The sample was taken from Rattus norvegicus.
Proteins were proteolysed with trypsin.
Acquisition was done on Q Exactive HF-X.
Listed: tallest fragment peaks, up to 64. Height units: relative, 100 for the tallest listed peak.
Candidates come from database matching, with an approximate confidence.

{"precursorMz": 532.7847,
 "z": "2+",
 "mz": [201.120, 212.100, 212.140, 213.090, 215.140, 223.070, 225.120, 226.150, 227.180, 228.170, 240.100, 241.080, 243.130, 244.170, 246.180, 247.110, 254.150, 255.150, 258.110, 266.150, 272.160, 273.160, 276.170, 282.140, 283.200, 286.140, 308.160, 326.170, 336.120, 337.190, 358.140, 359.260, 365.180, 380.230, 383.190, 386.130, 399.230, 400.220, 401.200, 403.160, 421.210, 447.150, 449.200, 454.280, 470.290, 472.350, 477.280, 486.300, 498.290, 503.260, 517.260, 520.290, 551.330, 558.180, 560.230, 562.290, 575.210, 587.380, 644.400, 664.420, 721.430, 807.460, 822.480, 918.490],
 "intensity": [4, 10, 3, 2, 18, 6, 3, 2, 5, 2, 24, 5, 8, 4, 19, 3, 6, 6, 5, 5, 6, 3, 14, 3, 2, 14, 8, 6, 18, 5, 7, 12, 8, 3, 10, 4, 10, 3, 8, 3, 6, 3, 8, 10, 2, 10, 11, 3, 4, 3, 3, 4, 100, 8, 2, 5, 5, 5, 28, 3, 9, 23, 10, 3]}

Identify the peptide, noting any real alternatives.
EQYGDILVK, 0.99

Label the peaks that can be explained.
y2 = 246.180 | y3 = 359.260 | y4 = 472.350 | y5 = 587.380 | y6 = 644.400 | y7 = 807.460 | b2 = 258.110 | y2-H2O = 228.170 | y8-NH3 = 918.490 | b2-H2O = 240.100 | b2-NH3 = 241.080 | b3-H2O = 403.160 | b5-H2O = 575.210 | GDI internal = 286.140 | YGD internal = 336.120 | YGDI internal = 449.200

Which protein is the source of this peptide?
Cytochrome P450 3A1 (Cyp3a1, P04800), residues 150 to 158; the same sequence is also encoded elsewhere (other genes: 2).